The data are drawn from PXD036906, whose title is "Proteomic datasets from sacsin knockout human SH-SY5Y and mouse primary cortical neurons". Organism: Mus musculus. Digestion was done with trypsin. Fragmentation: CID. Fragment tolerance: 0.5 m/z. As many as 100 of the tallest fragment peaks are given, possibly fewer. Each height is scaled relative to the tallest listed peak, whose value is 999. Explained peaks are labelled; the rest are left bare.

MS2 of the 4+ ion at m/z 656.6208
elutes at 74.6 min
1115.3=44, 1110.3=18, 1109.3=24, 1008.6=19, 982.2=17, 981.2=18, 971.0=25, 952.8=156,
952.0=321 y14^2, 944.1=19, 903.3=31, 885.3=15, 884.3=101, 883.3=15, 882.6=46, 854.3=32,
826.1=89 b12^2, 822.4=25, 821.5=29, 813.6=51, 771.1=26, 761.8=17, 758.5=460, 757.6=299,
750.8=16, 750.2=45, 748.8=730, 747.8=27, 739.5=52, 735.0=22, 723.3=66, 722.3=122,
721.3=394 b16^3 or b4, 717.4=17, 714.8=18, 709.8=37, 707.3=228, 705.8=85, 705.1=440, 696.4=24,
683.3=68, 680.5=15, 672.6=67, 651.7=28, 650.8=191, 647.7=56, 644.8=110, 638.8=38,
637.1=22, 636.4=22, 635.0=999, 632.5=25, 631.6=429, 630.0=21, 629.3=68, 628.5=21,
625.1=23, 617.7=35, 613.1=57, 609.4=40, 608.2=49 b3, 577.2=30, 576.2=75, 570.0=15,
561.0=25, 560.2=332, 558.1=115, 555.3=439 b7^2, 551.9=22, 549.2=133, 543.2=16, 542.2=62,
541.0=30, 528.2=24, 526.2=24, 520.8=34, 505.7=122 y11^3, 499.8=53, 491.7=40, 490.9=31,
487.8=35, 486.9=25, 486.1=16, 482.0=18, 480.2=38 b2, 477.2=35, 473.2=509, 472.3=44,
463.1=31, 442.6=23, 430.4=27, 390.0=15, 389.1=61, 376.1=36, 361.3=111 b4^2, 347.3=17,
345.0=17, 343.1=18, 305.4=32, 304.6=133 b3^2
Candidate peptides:
* (tmt)-LHQLPYQPTVDELHFLSK(tmt) (0.99)
Modified residues: a TMT 6/10/11-plex tag on the N-terminus and a TMT 6/10/11-plex tag on K18
Mass error: -1.3 ppm
Matched intensity: 18%
Protein: Microtubule-associated serine/threonine-protein kinase 1 (Mast1, Q9R1L5)
Precursor neutral mass: 2622.454 Da